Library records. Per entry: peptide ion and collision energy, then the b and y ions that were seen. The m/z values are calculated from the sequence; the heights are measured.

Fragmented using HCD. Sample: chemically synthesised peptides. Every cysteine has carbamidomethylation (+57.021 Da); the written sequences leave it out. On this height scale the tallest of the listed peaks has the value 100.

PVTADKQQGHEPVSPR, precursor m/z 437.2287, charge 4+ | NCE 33
175.119 <8> <y1>
180.106 <1> <y3(2+)>
197.128 <26> <b2>
272.172 <13> <y2>
278.166 <35> <y5(2+)>
298.176 <7> <b3>
354.849 <5> <b10(3+)>
359.204 <45> <y3>
369.213 <2> <b4>
397.863 <5> <b11(3+)>
411.217 <5> <y7(2+)>
421.558 <1> <y11(3+)>
430.214 <4> <b12(3+)>
439.728 <3> <y8(2+)>
458.272 <24> <y4>
459.901 <2> <y12(3+)>
483.580 <5> <y13(3+)>
484.240 <13> <b5>
503.757 <3> <y9(2+)>
517.262 <20> <y14(3+)>
531.770 <8> <b10(2+)>
550.285 <8> <y15(3+)>
555.325 <100> <y5>
567.786 <2> <y10(2+)>
596.291 <7> <b11(2+)>
612.335 <2> <b6>
631.834 <5> <y11(2+)>
644.818 <1> <b12(2+)>
684.367 <11> <y6>
689.347 <8> <y12(2+)>
724.866 <6> <y13(2+)>
775.390 <3> <y14(2+)>
821.426 <2> <y7>
878.448 <3> <y8>
925.474 <1> <b9>
1006.506 <1> <y9>
1134.565 <1> <y10>

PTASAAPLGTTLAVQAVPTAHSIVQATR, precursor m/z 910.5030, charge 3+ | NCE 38
175.119 <9> <y1>
199.108 <20> <b2>
270.145 <13> <b3>
276.167 <2> <y2>
347.204 <4> <y3>
357.177 <15> <b4>
428.214 <12> <b5>
456.257 <5> <y8(2+)>
475.262 <6> <y4>
499.251 <14> <b6>
542.299 <3> <y10(2+)>
574.331 <8> <y5>
590.825 <15> <y11(2+)>
596.304 <2> <b7>
687.415 <7> <y6>
709.388 <4> <b8>
766.409 <3> <b9>
774.447 <17> <y7>
867.457 <3> <b10>
881.502 <4> <y17(2+)>
911.506 <13> <y8>
968.505 <6> <b11>
982.543 <7> <y9>
982.550 <7> <y19(2+)>
1081.589 <3> <b12>
1083.591 <6> <y10>
1152.626 <4> <b13>
1180.643 <100> <y11>
1279.712 <14> <y12>
1350.749 <17> <y13>
1478.807 <16> <y14>
1577.876 <7> <y15>
1648.913 <7> <y16>

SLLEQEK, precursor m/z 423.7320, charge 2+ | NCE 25
147.113 <10> <y1>
201.123 <35> <b2>
276.155 <2> <y2>
314.207 <2> <b3>
323.674 <9> <y5(2+)>
380.216 <2> <y6(2+)>
404.214 <6> <y3>
533.257 <23> <y4>
646.341 <100> <y5>
759.425 <3> <y6>

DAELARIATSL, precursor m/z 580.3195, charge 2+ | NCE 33
132.102 <48> <y1>
187.071 <100> <b2>
219.134 <98> <y2>
316.114 <76> <b3>
320.182 <14> <y3>
328.672 <9> <b6(2+)>
385.214 <2> <b7(2+)>
391.219 <2> <y4>
420.732 <2> <b8(2+)>
422.766 <1> <y8(2+)>
429.198 <9> <b4>
500.235 <3> <b5>
504.303 <1> <y5>
656.336 <24> <b6>
660.404 <20> <y6>
731.441 <73> <y7>
769.420 <14> <b7>
840.457 <35> <b8>
844.525 <60> <y8>
941.505 <25> <b9>
973.568 <28> <y9>
1028.537 <11> <b10>
1044.605 <1> <y10>

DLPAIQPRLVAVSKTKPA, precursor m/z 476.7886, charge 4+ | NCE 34
187.108 <100> <y2>
229.118 <26> <b2>
272.676 <3> <y5(2+)>
315.203 <10> <y3>
316.192 <12> <y6(2+)>
326.171 <6> <b3>
365.727 <6> <y7(2+)>
416.250 <11> <y4>
465.621 <7> <y13(3+)>
503.315 <24> <y14(3+)>
526.995 <32> <y15(3+)>
544.345 <11> <y5>
559.345 <83> <y16(3+)>
573.349 <10> <b16(3+)>
631.377 <22> <y6>
633.898 <50> <y12(2+)>
697.928 <31> <y13(2+)>
754.470 <38> <y14(2+)>
789.988 <24> <y15(2+)>

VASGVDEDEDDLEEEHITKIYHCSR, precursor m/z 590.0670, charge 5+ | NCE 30
171.113 <34> <b2>
175.119 <12> <y1>
258.145 <12> <b3>
262.151 <6> <y2>
280.124 <16> <y4(2+)>
315.166 <43> <b4>
361.656 <15> <y5(2+)>
414.235 <45> <b5>
418.198 <9> <y6(2+)>
422.182 <18> <y3>
438.896 <7> <y10(3+)>
481.910 <6> <y11(3+)>
482.245 <16> <y7(2+)>
524.924 <19> <y12(3+)>
529.262 <33> <b6>
532.769 <21> <y8(2+)>
559.241 <45> <y4>
567.939 <58> <y13(3+)>
589.311 <20> <y9(2+)>
605.633 <64> <y14(3+)>
643.976 <67> <y15(3+)>
657.840 <35> <y10(2+)>
682.318 <100> <y16(3+)>
722.304 <36> <y5>
725.332 <26> <y17(3+)>
763.674 <25> <y18(3+)>
773.331 <25> <b8>
786.883 <51> <y12(2+)>
835.388 <16> <y6>
851.404 <68> <y13(2+)>
907.946 <17> <y14(2+)>
965.460 <16> <y15(2+)>
1022.973 <18> <y16(2+)>
1064.531 <12> <y8>

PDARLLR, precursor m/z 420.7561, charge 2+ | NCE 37
175.119 <34> <y1>
213.087 <6> <b2>
279.198 <1> <y4(2+)>
288.203 <4> <y2>
314.716 <100> <y5(2+)>
372.230 <3> <y6(2+)>
401.287 <13> <y3>
440.225 <4> <b4>
553.309 <1> <b5>
666.393 <1> <b6>

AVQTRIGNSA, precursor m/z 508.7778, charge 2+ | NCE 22
171.113 <50> <b2>
177.087 <17> <y2>
291.130 <6> <y3>
299.171 <24> <b3>
348.151 <9> <y4>
400.219 <6> <b4>
420.738 <5> <b8(2+)>
423.725 <100> <y8(2+)>
461.235 <26> <y5>
464.254 <28> <b9(2+)>
473.259 <12> <y9(2+)>
556.320 <35> <b5>
617.337 <14> <y6>
669.404 <25> <b6>
718.384 <56> <y7>
726.426 <10> <b7>
840.469 <17> <b8>
846.443 <97> <y8>
927.501 <1> <b9>
945.511 <1> <y9>

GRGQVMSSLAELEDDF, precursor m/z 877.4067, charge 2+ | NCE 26
166.086 <35> <y1>
214.130 <6> <b2>
281.113 <26> <y2>
396.140 <21> <y3>
399.210 <7> <b4>
458.737 <7> <b9(2+)>
494.256 <20> <b10(2+)>
498.278 <28> <b5>
525.183 <25> <y4>
558.777 <49> <b11(2+)>
615.319 <28> <b12(2+)>
629.319 <43> <b6>
638.267 <31> <y5>
679.840 <22> <b13(2+)>
716.351 <28> <b7>
767.309 <16> <y6>
838.346 <11> <y7>
916.467 <67> <b9>
987.504 <70> <b10>
1116.547 <100> <b11>
1125.495 <6> <y10>
1229.631 <51> <b12>
1358.673 <28> <b13>
1473.700 <9> <b14>

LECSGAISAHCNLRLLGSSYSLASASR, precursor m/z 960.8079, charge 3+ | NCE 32
175.119 <7> <y1>
243.134 <20> <b2>
262.151 <1> <y2>
403.165 <14> <b3>
420.220 <3> <y4>
490.197 <2> <b4>
491.257 <3> <y5>
547.218 <2> <b5>
604.341 <2> <y6>
618.255 <10> <b6>
691.373 <4> <y7>
731.339 <2> <b7>
734.399 <6> <y14(2+)>
785.367 <5> <b14(2+)>
790.941 <3> <y15(2+)>
818.371 <1> <b8>
841.909 <2> <b15(2+)>
847.963 <7> <y16(2+)>
854.437 <4> <y8>
889.408 <1> <b9>
898.451 <2> <b16(2+)>
927.978 <21> <y17(2+)>
941.469 <4> <y9>
996.508 <39> <y18(2+)>
1026.467 <3> <b10>
1028.501 <3> <y10>
1032.026 <26> <y19(2+)>
1075.542 <100> <y20(2+)>
1085.522 <12> <y11>
1132.084 <38> <y21(2+)>
1167.603 <20> <y22(2+)>
1196.114 <31> <y23(2+)>
1198.606 <4> <y12>
1239.630 <35> <y24(2+)>
1274.618 <2> <b24(2+)>
1319.645 <29> <y25(2+)>
1384.166 <3> <y26(2+)>

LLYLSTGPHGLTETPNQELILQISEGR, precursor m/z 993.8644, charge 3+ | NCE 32
175.119 <10> <y1>
181.095 <2> <y3(2+)>
227.175 <40> <b2>
232.140 <20> <y2>
361.183 <10> <y3>
390.239 <26> <b3>
448.215 <45> <y4>
503.323 <3> <b4>
561.299 <38> <y5>
689.358 <56> <y6>
748.907 <11> <y13(2+)>
790.920 <2> <b15(2+)>
799.431 <4> <y14(2+)>
802.442 <100> <y7>
911.970 <6> <b17(2+)>
915.526 <60> <y8>
976.492 <12> <b18(2+)>
982.536 <7> <b9>
1028.610 <43> <y9>
1039.557 <6> <b10>
1116.585 <2> <y20(2+)>
1152.641 <9> <b11>
1157.652 <25> <y10>
1239.135 <6> <y23(2+)>
1253.689 <3> <b12>
1285.711 <10> <y11>
1295.677 <6> <y24(2+)>
1377.209 <6> <y25(2+)>
1382.731 <16> <b13>
1399.754 <6> <y12>
1483.779 <27> <b14>
1496.807 <16> <y13>
1597.854 <4> <y14>
1694.875 <3> <b16>